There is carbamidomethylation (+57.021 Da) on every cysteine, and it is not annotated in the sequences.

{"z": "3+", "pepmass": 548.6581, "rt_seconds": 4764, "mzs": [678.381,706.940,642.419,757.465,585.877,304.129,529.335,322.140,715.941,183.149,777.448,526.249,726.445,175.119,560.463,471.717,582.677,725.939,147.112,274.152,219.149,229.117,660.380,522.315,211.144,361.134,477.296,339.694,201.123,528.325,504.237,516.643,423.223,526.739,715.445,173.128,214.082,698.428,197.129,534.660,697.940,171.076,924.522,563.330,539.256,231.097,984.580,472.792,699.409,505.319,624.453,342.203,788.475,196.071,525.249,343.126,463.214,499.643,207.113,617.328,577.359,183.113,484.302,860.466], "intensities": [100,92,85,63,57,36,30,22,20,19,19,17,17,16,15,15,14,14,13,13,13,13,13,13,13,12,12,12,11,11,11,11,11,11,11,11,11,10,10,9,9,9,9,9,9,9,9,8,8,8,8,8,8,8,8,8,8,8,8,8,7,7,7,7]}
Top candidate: (+43.01)-STELLIRKLPFQR (99%)
Mods: carbamylation on the N-terminus
Precursor mass error: +0.4 ppm
Fragment annotation:
175.119  y1
183.149  internal LP-CO
211.144  internal LP
214.082  b2-H2O
231.097  internal TE
274.152  y4²⁺
343.126  b3-H2O
361.134  b3
472.792  y7²⁺
529.335  y8²⁺
577.359  y9-NH3²⁺
585.877  y9²⁺
642.419  y10²⁺
660.380  y5
697.940  y11-H2O²⁺
698.428  y11-NH3²⁺
706.940  y11²⁺
757.465  y12²⁺
788.475  y6
984.580  b8

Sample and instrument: Origin (species): Homo sapiens. Sample details: strain: NB4; material: cells; medium: RPMI-1640; method: label-free nanoLC-MS/MS, Q Exactive, Top10 HCD. Proteins were subjected to digestion with trypsin. Fragment ions were generated by HCD.